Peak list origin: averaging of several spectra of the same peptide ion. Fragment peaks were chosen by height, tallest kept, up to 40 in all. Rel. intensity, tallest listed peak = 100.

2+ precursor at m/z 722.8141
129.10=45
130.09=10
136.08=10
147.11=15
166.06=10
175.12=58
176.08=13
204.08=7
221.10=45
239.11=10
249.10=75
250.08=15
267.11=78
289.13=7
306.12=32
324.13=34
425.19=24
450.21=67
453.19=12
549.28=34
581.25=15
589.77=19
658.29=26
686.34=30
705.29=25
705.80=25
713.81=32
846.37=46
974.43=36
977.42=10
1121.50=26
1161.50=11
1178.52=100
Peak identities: y1 (175.12) | y4 (450.21) | y5 (549.28) | y6 (686.34) | y7 (846.37) | y8 (974.43) | y9 (1121.50) | y10 (1178.52) | y10^2 (589.77) | y11^2 (658.29) | b2 (267.11) | b3 (324.13) | y2-NH3 (289.13) | b2-H2O (249.10) | b3-H2O (306.12) | b4-H2O (453.19) | b5-H2O (581.25) | a2 (239.11) | p-H2O^2 (713.81)
Possible peptides:
1. EHGFQC(+57.02)HVGSMR (almost certain, 99%)
Formula: C59H89N21O18S2

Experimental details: Species sampled: Escherichia coli. Dissociation method: HCD.